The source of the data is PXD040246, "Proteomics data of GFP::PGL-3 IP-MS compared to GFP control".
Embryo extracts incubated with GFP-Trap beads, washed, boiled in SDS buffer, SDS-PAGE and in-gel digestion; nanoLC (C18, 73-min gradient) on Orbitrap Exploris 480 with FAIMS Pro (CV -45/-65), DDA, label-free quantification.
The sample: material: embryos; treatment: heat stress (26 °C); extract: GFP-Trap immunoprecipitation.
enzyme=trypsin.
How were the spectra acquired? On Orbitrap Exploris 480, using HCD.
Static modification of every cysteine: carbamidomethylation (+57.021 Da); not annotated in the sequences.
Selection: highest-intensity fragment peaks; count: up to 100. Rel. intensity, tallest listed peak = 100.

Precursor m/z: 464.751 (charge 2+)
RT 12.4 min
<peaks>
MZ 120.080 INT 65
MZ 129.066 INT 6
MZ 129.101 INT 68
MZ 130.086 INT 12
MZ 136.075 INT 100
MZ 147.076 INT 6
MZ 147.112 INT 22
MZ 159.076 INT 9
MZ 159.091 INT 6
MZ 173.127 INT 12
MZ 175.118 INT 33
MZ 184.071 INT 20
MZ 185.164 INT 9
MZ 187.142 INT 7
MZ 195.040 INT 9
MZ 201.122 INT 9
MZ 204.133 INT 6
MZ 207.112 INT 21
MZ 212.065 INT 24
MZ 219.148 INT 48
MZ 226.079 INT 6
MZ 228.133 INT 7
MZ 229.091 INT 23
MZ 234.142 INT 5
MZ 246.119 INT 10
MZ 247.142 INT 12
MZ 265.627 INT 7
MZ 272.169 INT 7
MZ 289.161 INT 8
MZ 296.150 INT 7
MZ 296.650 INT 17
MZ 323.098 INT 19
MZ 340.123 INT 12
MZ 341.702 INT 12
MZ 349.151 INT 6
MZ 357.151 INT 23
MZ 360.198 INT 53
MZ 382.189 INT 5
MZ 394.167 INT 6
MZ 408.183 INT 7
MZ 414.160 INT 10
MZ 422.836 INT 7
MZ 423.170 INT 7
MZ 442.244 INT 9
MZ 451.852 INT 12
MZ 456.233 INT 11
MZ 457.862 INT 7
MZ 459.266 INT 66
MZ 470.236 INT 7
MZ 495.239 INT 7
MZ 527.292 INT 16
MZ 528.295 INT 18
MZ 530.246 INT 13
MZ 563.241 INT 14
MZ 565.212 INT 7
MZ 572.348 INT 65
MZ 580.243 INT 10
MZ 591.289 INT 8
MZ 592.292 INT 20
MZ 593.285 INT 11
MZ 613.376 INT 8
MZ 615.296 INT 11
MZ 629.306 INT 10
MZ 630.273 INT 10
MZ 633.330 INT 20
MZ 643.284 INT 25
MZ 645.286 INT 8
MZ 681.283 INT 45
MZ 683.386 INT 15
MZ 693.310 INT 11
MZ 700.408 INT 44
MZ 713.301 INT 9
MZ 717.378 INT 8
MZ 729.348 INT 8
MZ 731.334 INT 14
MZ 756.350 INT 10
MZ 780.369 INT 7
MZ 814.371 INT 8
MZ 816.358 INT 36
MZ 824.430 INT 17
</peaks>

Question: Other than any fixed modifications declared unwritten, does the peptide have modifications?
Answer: No, there is none to report.

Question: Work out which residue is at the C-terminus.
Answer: R, arginine.

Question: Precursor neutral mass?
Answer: Mass (neutral) 927.487 Da, computed as (m/z − 1.00728) × 2.

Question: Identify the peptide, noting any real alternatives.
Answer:
1. NNQLVANR	0.99

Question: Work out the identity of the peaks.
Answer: 459.266 [y(4)], 572.348 [y(5)], 360.198 [y(3)], 700.408 [y(6)], 175.118 [y(1)], 212.065 [b(2)-NH3], 229.091 [b(2)], 357.151 [b(3)], 683.386 [y(6)-NH3], 340.123 [b(3)-NH3], 456.233 [precursor-NH3(2+)], 289.161 [y(2)], 470.236 [b(4)]

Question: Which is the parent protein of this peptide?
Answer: Target of rapamycin complex subunit lst8 (mlst-8, P91040), residues 153 to 160.